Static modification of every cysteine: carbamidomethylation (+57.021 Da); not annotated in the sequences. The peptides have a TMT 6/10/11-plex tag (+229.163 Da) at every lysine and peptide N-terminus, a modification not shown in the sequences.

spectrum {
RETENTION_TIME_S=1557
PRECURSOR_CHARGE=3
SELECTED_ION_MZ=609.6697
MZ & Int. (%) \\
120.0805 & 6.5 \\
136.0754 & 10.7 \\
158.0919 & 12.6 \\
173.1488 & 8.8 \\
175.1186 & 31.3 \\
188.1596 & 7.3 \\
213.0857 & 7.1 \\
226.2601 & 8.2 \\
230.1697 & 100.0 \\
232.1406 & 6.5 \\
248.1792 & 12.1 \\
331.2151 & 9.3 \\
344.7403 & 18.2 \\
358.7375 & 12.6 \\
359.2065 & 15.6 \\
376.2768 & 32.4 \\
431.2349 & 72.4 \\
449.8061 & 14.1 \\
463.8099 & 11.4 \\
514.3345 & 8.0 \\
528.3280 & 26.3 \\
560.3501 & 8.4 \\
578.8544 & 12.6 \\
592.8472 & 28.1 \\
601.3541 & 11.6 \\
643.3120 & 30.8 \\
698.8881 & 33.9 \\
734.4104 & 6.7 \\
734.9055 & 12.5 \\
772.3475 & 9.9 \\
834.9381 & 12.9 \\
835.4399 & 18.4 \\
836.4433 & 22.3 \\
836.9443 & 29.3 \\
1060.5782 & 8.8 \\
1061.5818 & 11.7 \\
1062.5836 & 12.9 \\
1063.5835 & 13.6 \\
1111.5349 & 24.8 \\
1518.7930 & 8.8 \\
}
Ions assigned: y1 +R (175.1186) | y2 +G (232.1406) | y4 +AQ (431.2349) | y6 +PD (643.3120) | y7 +E (772.3475) | y10 +PLE (1111.5349) | y11(2+) +K (734.9055) | b1 +E (359.2065) | b2(2+) +K (358.7375) | b4(2+) +PL (463.8099) | b5(2+) +E (528.3280) | b6(2+) +E (592.8472) | b8(2+) +PD (698.8881) | b9(2+) +A (734.4104) | y1-NH3 (158.0919) | a1 (331.2151) | int. PD (213.0857) | whole tag (230.1697)
Peptide call: EKPLEEPDAQGR
Estimated probability: 99%
PTMs: only the fixed ones
Molecular formula: C73[13C]8H133N19[15N]2O26
Theoretical neutral mass: 1825.9940 Da
Error: -3.7 ppm
Matched intensity: 60%
Protein match: Death-inducer obliterator 1 (DIDO1, Q9BTC0)
Neutral mass: 1825.987 Da
Stretches of unproven order: P3-L4, P7-D8

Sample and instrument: Material from Homo sapiens was analysed. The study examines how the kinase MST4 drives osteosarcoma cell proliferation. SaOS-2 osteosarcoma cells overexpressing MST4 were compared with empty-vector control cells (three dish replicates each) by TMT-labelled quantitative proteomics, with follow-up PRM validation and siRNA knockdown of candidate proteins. Sample conditions: strain: SaOS-2; material: osteosarcoma cells; tmt mix: MST4 overexpression and empty vector control, three replicates each. Protease: trypsin. The instrument was Orbitrap Fusion, and the fragmentation method was HCD.